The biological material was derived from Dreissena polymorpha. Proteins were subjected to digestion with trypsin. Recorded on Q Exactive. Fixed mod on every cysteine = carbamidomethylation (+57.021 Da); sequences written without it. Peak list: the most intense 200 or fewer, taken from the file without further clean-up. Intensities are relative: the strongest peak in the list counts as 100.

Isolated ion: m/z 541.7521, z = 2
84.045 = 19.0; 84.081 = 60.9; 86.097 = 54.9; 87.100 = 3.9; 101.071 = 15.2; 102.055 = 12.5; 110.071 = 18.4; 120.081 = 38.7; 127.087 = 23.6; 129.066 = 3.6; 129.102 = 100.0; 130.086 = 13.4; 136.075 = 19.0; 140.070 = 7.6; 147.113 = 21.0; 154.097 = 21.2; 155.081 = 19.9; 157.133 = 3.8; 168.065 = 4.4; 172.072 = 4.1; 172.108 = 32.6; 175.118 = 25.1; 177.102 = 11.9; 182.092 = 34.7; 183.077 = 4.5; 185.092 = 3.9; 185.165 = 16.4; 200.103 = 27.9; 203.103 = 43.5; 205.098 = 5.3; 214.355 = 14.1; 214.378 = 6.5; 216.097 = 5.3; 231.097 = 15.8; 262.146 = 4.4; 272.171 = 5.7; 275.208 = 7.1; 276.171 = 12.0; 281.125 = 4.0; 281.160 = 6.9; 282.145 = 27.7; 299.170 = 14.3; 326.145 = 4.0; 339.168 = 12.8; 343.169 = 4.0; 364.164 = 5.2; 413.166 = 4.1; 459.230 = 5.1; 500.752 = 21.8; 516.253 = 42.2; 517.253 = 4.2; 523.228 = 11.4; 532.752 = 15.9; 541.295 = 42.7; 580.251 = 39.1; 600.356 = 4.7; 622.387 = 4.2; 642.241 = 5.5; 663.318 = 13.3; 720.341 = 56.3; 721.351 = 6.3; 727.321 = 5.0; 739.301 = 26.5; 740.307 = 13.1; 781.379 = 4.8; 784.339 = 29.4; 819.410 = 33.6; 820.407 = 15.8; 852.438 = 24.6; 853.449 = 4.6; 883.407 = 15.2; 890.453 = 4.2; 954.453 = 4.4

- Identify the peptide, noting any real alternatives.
  QAVGFGGGM[Oxidation]SR [0.90]

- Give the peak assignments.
  y1 175.12; y5 523.23; y6 580.25; y7 727.32; y7++ 364.16; y8 784.34; y9 883.41; y10 954.45; b2 200.10; b3 299.17; y5-CH4SO 459.23; y6-CH4SO 516.25; y7-CH4SO 663.32; y8-CH4SO 720.34; y9-CH4SO 819.41; b2-H2O 182.09; b2-NH3 183.08; b3-H2O 281.16; b3-NH3 282.15; b4-NH3 339.17; a1 101.07; a2 172.11; precursor-H2O++ 532.75; int. GGG 172.07; immonium Q-NH3 84.05; immonium F 120.08; y6-CH4SO M+1 517.25; y8-CH4SO M+1 721.35; y9-CH4SO M+1 820.41